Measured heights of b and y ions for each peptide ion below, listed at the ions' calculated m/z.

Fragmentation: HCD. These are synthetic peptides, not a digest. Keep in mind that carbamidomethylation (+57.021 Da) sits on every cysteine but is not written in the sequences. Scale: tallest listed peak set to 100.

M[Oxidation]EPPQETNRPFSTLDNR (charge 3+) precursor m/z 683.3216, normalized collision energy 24
<pre>
175.119 | 1 <y1>
277.085 | 17 <b2>
289.162 | 11 <y2>
374.138 | 2 <b3>
475.241 | 1 <y8^2+>
550.245 | 1 <b9^2+>
610.313 | 1 <y10^2+>
660.836 | 6 <y11^2+>
705.353 | 1 <y6>
725.358 | 5 <y12^2+>
789.387 | 2 <y13^2+>
837.913 | 20 <y14^2+>
880.401 | 2 <b15^2+>
886.440 | 100 <y15^2+>
949.474 | 1 <y8>
950.961 | 2 <y16^2+>
</pre>

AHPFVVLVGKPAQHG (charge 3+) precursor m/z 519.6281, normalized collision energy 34
<pre>
209.103 | 100 <b2>
213.098 | 22 <y2>
453.224 | 5 <b4>
509.247 | 55 <y5>
552.293 | 8 <b5>
637.342 | 12 <y6>
651.361 | 12 <b6>
674.890 | 11 <y13^2+>
694.363 | 36 <y7>
741.422 | 6 <b14^2+>
764.445 | 5 <b7>
793.432 | 25 <y8>
906.516 | 19 <y9>
1005.584 | 16 <y10>
1104.652 | 8 <y11>
</pre>

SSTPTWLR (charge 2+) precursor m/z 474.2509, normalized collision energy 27
<pre>
175.071 | 6 <b2>
175.119 | 5 <y1>
276.119 | 1 <b3>
288.169 | 1 <y4^2+>
288.203 | 4 <y2>
336.695 | 48 <y5^2+>
387.219 | 16 <y6^2+>
474.282 | 21 <y3>
575.330 | 14 <y4>
672.383 | 100 <y5>
773.430 | 15 <y6>
860.462 | 1 <y7>
</pre>

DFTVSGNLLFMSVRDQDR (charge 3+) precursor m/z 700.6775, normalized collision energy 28
<pre>
175.119 | 6 <y1>
263.103 | 13 <b2>
364.150 | 12 <b3>
418.204 | 4 <y3>
503.740 | 1 <y8^2+>
550.251 | 1 <b5>
577.275 | 3 <y9^2+>
633.817 | 4 <y10^2+>
689.333 | 2 <y5>
690.359 | 2 <y11^2+>
747.380 | 4 <y12^2+>
775.891 | 23 <y13^2+>
819.407 | 100 <y14^2+>
868.941 | 36 <y15^2+>
905.943 | 3 <b16^2+>
919.465 | 35 <y16^2+>
</pre>

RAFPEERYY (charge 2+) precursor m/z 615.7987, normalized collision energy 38
<pre>
182.081 | 26 <y1>
228.146 | 15 <b2>
236.637 | 3 <b4^2+>
301.158 | 1 <b5^2+>
345.145 | 26 <y2>
375.214 | 70 <b3>
428.695 | 14 <y6^2+>
443.730 | 67 <b7^2+>
472.267 | 5 <b4>
501.246 | 39 <y3>
525.262 | 7 <b8^2+>
601.309 | 100 <b5>
630.288 | 83 <y4>
730.352 | 62 <b6>
759.331 | 13 <y5>
856.384 | 77 <y6>
1003.452 | 41 <y7>
1074.489 | 45 <y8>
</pre>

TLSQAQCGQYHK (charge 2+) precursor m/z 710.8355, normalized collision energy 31
<pre>
147.113 | 15 <y1>
215.139 | 53 <b2>
284.172 | 22 <y2>
603.770 | 90 <y10^2+>
792.346 | 54 <y6>
920.404 | 51 <y7>
991.441 | 100 <y8>
1206.532 | 64 <y10>
</pre>

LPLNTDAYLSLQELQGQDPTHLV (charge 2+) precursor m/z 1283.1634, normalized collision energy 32
<pre>
211.144 | 63 <b2>
324.228 | 12 <b3>
368.229 | 32 <y3>
438.271 | 21 <b4>
469.277 | 8 <y4>
566.330 | 100 <y5>
654.346 | 40 <b6>
681.357 | 26 <y6>
725.383 | 25 <b7>
866.437 | 58 <y8>
888.446 | 30 <b8>
994.495 | 13 <y9>
1001.530 | 15 <b9>
1088.562 | 9 <b10>
1107.579 | 34 <y10>
1226.621 | 7 <y22^2+>
1236.622 | 30 <y11>
1364.680 | 23 <y12>
1458.747 | 7 <b13>
1477.765 | 31 <y13>
1564.797 | 60 <y14>
1677.881 | 36 <y15>
1840.944 | 18 <y16>
</pre>

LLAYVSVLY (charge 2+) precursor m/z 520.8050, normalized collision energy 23
<pre>
182.081 | 100 <y1>
227.175 | 12 <b2>
295.165 | 47 <y2>
481.266 | 6 <y4>
560.344 | 9 <b5>
647.376 | 5 <b6>
746.445 | 29 <b7>
859.529 | 17 <b8>
</pre>

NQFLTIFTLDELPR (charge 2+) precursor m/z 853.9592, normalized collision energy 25
<pre>
175.119 | 2 <y1>
243.109 | 80 <b2>
272.172 | 29 <y2>
385.256 | 10 <y3>
390.177 | 82 <b3>
503.261 | 28 <b4>
514.298 | 10 <y4>
604.309 | 18 <b5>
629.325 | 22 <y5>
659.374 | 1 <y11^2+>
717.393 | 9 <b6>
732.909 | 2 <y12^2+>
742.409 | 18 <y6>
796.938 | 1 <y13^2+>
843.457 | 38 <y7>
864.461 | 4 <b7>
965.509 | 2 <b8>
990.525 | 100 <y8>
1078.593 | 1 <b9>
1103.609 | 41 <y9>
1193.620 | 1 <b10>
1204.657 | 80 <y10>
1317.741 | 38 <y11>
1322.663 | 2 <b11>
1435.747 | 2 <b12>
1464.810 | 42 <y12>
</pre>

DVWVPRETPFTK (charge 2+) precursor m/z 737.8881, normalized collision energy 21
<pre>
147.113 | 12 <y1>
215.103 | 6 <b2>
248.160 | 22 <y2>
401.182 | 49 <b3>
488.267 | 8 <y8^2+>
492.282 | 32 <y4>
500.250 | 33 <b4>
593.329 | 19 <y5>
630.840 | 78 <y10^2+>
664.835 | 12 <b11^2+>
680.375 | 100 <y11^2+>
882.447 | 29 <b7>
975.526 | 99 <y8>
983.495 | 38 <b8>
1074.594 | 24 <y9>
1227.616 | 27 <b10>
1328.663 | 26 <b11>
</pre>

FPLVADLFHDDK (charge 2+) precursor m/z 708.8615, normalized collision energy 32
<pre>
147.113 | 6 <y1>
245.128 | 53 <b2>
262.140 | 17 <y2>
358.213 | 40 <b3>
377.167 | 14 <y3>
457.281 | 18 <b4>
480.725 | 2 <y8^2+>
514.226 | 34 <y4>
528.318 | 4 <b5>
530.259 | 6 <y9^2+>
586.801 | 10 <y10^2+>
635.327 | 72 <y11^2+>
643.345 | 6 <b6>
661.294 | 20 <y5>
756.429 | 4 <b7>
774.378 | 27 <y6>
889.405 | 29 <y7>
903.497 | 1 <b8>
960.442 | 100 <y8>
1040.556 | 1 <b9>
1059.510 | 75 <y9>
1155.583 | 6 <b10>
1172.595 | 50 <y10>
1269.647 | 7 <y11>
</pre>

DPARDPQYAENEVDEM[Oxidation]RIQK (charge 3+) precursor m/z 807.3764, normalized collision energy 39
<pre>
147.113 | 20 <y1>
213.087 | 16 <b2>
220.616 | 4 <b4^2+>
275.171 | 6 <y2>
278.130 | 5 <b5^2+>
284.124 | 5 <b3>
326.656 | 8 <b6^2+>
388.255 | 7 <y3>
390.685 | 34 <b7^2+>
440.225 | 79 <b4>
472.217 | 29 <b8^2+>
507.736 | 12 <b9^2+>
517.769 | 4 <y8^2+>
544.357 | 9 <y4>
555.252 | 38 <b5>
572.257 | 4 <b10^2+>
652.305 | 11 <b6>
691.392 | 6 <y5>
780.363 | 100 <b7>
820.435 | 9 <y6>
935.461 | 19 <y7>
943.427 | 20 <b8>
1014.464 | 13 <b9>
1034.530 | 9 <y8>
1143.506 | 12 <b10>
</pre>

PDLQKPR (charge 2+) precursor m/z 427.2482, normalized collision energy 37
<pre>
175.119 | 25 <y1>
213.087 | 80 <b2>
272.172 | 44 <y2>
321.208 | 5 <y5^2+>
326.171 | 12 <b3>
378.722 | 11 <y6^2+>
400.267 | 36 <y3>
528.325 | 56 <y4>
641.409 | 78 <y5>
756.436 | 100 <y6>
</pre>

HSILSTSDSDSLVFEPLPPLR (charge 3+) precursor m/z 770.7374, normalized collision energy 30
<pre>
175.119 | 5 <y1>
225.098 | 2 <b2>
241.658 | 9 <y4^2+>
338.182 | 2 <b3>
346.726 | 11 <y6^2+>
385.256 | 4 <y3>
451.266 | 11 <b4>
464.722 | 2 <b9^2+>
482.309 | 44 <y4>
522.236 | 2 <b10^2+>
538.298 | 5 <b5>
565.752 | 11 <b11^2+>
595.393 | 2 <y5>
639.346 | 4 <b6>
692.445 | 100 <y6>
726.378 | 5 <b7>
821.488 | 26 <y7>
841.405 | 10 <b8>
928.437 | 2 <b9>
968.556 | 61 <y8>
1043.464 | 7 <b10>
1067.625 | 21 <y9>
1130.496 | 23 <b11>
1180.709 | 1 <y10>
1243.580 | 21 <b12>
1342.649 | 11 <b13>
</pre>